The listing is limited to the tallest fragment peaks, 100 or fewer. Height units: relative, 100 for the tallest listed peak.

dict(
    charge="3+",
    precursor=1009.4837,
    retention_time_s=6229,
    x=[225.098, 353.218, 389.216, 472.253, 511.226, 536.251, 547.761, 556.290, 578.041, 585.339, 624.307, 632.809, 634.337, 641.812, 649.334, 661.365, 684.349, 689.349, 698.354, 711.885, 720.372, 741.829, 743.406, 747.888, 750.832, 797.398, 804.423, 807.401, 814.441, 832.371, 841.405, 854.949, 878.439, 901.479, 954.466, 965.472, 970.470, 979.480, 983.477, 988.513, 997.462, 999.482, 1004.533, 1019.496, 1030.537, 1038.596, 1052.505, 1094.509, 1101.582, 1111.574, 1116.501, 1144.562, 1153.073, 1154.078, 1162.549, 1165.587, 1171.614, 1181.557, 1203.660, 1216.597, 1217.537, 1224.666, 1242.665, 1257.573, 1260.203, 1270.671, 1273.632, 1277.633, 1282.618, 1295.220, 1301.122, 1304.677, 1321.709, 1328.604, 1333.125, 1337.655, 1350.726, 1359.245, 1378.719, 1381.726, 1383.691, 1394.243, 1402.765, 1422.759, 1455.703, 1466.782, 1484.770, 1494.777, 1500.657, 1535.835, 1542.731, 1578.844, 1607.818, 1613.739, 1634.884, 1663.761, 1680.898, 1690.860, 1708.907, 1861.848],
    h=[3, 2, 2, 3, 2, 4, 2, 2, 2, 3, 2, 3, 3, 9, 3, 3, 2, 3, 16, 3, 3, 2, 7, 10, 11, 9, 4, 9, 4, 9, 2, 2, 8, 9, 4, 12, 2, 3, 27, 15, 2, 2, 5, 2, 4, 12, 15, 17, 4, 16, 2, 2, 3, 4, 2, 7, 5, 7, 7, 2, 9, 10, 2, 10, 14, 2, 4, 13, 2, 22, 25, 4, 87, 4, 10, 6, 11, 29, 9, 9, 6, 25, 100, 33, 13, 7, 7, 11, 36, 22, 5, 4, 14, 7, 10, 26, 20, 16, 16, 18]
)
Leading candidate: VVYPWTQRYFDSFGDLSSASAIM[+15.9949]GNAK
How sure: 0.90
Formula: C137H200N34O42S
Theoretical neutral mass: 3025.4280 Da
Intensity explained: 17%
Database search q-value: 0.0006
Observed mass: 3025.429 Da
Cleavage: one end was not made by the enzyme
Peaks accounted for: y24-CH4SO++ at 1301.122, b15+ at 1861.848, y11+ at 1052.505, b11+ at 1455.703, y10+ at 965.472, y24++ at 1333.125, y8+ at 807.401, y10-CH4SO+ at 901.479, y9+ at 878.439, y8-CH4SO+ at 743.406, y12+ at 1165.587, b12+ at 1542.731, y9-CH4SO+ at 814.441, y14-CH4SO+ at 1273.632, b8+ at 1030.537, y5+ at 536.251, y5-CH4SO+ at 472.253, y7+ at 720.372, y6+ at 649.334, y6-CH4SO+ at 585.339, y4+ at 389.216

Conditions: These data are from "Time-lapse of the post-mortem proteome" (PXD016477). The sample was taken from Mus musculus. Conditions of this sample: strain: CBB6F1; material: mandible (dentary); genotype: wild type; treatment: post-mortem at 21 °C; time: 24 h post-mortem. Protein cleavage by trypsin. Instrument for these spectra: Q Exactive.